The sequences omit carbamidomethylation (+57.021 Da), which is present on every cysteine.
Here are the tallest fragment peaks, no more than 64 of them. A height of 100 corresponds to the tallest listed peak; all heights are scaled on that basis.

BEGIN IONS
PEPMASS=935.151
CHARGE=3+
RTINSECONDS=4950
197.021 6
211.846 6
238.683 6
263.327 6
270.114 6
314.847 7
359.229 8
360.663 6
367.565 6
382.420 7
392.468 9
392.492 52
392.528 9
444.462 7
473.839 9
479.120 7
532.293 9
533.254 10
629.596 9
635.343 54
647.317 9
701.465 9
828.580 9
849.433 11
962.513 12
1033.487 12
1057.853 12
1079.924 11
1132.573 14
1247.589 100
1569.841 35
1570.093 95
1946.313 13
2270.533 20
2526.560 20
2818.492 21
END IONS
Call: RDFIDSLADVDPIEGVVLVDPEYVK (confidence 0.90)
PTMs: none | Molecular formula: C127H199N29O42 | Calculated monoisotopic mass: 2802.4327 Da | Matched intensity: 34% | Measured neutral mass: 2802.431 Da
Ions assigned:
* 635.34 = y(5)
* 849.43 = y(7)
* 962.51 = y(8)
* 532.29 = b(4)
* 647.32 = b(5)
* 1033.49 = b(9)
* 1132.57 = b(10)
* 1247.59 = b(11)

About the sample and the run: Species of origin: Schistosoma mansoni. Experimental condition: material: esophageal fragment; time: adult, 45 days after mouse infection. Enzyme: trypsin.